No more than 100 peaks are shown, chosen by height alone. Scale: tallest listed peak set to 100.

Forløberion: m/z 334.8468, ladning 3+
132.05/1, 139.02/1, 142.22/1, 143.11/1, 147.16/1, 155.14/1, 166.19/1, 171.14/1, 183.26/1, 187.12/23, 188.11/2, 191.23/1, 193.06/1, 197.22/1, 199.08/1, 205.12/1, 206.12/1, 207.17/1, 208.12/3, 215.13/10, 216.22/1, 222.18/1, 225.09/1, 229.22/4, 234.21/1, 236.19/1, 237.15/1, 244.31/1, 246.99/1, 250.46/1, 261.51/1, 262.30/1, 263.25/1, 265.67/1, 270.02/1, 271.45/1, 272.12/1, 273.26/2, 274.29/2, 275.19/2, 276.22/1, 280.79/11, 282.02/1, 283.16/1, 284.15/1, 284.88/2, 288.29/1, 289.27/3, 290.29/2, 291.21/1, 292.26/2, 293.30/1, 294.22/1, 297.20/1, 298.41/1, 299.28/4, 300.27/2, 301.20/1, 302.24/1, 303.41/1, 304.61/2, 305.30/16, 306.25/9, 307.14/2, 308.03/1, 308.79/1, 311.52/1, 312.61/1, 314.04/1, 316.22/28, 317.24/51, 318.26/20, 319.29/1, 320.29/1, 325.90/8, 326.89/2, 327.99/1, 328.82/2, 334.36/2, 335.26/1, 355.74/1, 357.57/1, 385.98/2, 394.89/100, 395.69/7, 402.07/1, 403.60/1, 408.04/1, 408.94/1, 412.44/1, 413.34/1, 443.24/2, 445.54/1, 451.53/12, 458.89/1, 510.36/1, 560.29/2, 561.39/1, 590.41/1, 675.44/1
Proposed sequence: TILDFEHK - high
Modifications: none | Formula: C46H71N11O14 | Calculated monoisotopic mass: 1001.5182 Da | Matched intensity: 40% | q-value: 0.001 | Residues whose order the peaks leave open: L3-D4, F5-K8
Assignments: 187.12 -> a2, 215.13 -> b2, 280.79 -> y4^2+, 394.89 -> y6^2+, 443.24 -> b4, 451.53 -> y7^2+

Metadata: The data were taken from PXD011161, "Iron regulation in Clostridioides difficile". The sample was sourced from Clostridioides difficile 050-P50-2011. Conditions of this sample: material: cells (cytoplasmic proteome); genotype: wild type; treatment: low iron; dose: 0.2 µM iron; time: exponential growth phase; medium: Clostridium difficile minimal medium (CDMM). The sample was digested using trypsin. The instrument was LTQ Orbitrap Elite, and the fragmentation method was CID. Expect fragment mass errors of up to 0.5 m/z.